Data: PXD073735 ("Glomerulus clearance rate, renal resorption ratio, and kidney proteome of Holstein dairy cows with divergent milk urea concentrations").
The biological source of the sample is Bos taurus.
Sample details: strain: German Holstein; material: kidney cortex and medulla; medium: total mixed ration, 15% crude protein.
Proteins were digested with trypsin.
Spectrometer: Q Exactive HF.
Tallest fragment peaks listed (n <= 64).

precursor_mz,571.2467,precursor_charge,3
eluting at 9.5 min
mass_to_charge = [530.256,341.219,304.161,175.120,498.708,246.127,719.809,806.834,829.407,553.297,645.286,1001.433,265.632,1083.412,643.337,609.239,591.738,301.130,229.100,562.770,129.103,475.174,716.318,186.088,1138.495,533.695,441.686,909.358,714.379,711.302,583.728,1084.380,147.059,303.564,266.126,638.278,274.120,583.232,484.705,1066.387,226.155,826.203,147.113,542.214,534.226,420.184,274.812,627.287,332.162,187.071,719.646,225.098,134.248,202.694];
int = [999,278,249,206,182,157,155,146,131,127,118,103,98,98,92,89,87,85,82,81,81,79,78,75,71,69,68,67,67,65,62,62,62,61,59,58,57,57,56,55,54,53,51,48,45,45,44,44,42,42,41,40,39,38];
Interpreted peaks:
175.120	y1
304.161	y2
530.256	y4
265.632	y4²⁺
645.286	y5
716.318	y6
1001.433	y9
1138.495	y10
638.278	y11²⁺
719.809	y12²⁺
806.834	y13²⁺
274.120	b2
711.302	b5
441.686	b7²⁺
498.708	b8²⁺
534.226	b9²⁺
591.738	b10²⁺
583.232	b10-NH3²⁺
246.127	a2
186.088	int. NA
187.071	int. AD
301.130	int. YH
475.174	int. C[Propionamide]YH
Matches:
* VC[Propionamide]YHHGNNADPEER - 0.99
Elemental formula: C70H102N24O25S
Precursor error: +0.8 ppm
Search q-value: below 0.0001
Order taken from the database: G6-N7, P11-E12